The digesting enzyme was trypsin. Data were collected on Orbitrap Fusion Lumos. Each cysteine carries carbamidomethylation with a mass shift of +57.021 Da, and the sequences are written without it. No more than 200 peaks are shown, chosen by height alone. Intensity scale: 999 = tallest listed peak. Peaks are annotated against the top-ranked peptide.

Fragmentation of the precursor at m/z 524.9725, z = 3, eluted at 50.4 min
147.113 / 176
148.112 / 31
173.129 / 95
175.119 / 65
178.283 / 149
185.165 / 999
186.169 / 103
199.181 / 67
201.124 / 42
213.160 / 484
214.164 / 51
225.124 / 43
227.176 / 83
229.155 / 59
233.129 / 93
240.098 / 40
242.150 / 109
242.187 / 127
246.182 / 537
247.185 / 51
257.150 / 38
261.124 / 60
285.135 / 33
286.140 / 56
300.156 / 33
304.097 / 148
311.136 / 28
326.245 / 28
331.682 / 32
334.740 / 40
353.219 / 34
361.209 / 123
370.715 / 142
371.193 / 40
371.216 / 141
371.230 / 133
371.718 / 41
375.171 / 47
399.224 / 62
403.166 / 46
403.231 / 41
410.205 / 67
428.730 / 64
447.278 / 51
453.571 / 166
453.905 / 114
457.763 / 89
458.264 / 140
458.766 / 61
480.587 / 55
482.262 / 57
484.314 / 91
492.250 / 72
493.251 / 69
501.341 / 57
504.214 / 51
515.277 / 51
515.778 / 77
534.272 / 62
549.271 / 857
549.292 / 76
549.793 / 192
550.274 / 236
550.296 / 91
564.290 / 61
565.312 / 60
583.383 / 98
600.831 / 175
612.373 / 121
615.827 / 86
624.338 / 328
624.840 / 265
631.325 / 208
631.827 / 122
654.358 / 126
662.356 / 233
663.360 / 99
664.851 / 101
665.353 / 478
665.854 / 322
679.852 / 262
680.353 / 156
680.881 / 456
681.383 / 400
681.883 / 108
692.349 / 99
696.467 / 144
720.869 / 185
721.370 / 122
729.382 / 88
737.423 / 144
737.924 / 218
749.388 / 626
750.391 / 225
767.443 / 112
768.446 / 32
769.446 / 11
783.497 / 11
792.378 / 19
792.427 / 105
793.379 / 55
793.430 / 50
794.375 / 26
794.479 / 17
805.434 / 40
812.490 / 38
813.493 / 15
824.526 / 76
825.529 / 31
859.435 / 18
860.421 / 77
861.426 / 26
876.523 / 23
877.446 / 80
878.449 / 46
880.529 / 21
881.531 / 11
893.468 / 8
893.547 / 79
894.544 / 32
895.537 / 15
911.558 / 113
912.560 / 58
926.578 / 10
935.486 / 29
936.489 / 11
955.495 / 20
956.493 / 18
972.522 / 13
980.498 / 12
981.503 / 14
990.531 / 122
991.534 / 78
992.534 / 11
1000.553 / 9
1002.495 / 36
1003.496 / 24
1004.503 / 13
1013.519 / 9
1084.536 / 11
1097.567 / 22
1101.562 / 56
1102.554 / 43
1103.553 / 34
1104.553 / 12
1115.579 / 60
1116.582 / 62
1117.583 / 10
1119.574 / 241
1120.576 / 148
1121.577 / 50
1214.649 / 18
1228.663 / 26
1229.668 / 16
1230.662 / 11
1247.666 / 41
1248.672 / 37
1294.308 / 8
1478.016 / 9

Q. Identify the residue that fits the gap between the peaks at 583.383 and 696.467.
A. The observed gap, 113.084, agrees with the residue mass of leucine or isoleucine (L/I), 113.084.

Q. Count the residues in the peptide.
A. It contains 14 residues.

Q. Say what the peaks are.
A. y1 (147.113), y2 (246.182), y3 (361.209), y4 (492.250), y5 (549.271), y6 (662.356), y6++ (331.682), y7 (749.388), y8 (877.446), y9 (990.531), y10 (1119.574), y11 (1247.666), y11++ (624.338), y12++ (680.881), y13++ (737.423), b2 (213.160), b3 (326.245), b5 (583.383), b6 (696.467), b7 (824.526), b8 (911.558), y2-NH3 (229.155), y8-H2O (859.435), y8-NH3 (860.421), y9-H2O (972.522), y10-H2O (1101.562), y11-NH3++ (615.827), b8-H2O (893.547), b8-H2O++ (447.278), a2 (185.165), int. SL-CO (173.129), int. LI-CO (199.181), int. SL (201.124), int. LI (227.176), int. LQ (242.150), int. IK (242.187), int. GMD (304.097), int. IKE-H2O (353.219), int. ELQ (371.193), int. IKE (371.230), int. GMDV (403.166), int. LIKE (484.314), a2 isotope (186.169), b2 isotope (214.164), y2 isotope (247.185), y5 isotope (550.274), y11++ isotope (624.840), y6 isotope (663.360), y12++ isotope (681.383), y12++ 2nd isotope (681.883), y13++ isotope (737.924), y7 isotope (750.391), b7 isotope (825.529), y8-NH3 isotope (861.426), y8 isotope (878.449), b8-H2O isotope (894.544), b8 isotope (912.560), y9 isotope (991.534), y9 2nd isotope (992.534), y10 isotope (1120.576), y10 2nd isotope (1121.577), y11 isotope (1248.672)

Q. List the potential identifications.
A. VLIKELQSLGMDVK
Conf.: 99%

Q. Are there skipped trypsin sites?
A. 1 (after K4).

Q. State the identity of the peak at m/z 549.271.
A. You are looking at y5 at m/z 549.271, which corresponds to the last 5 residues (GMDVK), charge 1+.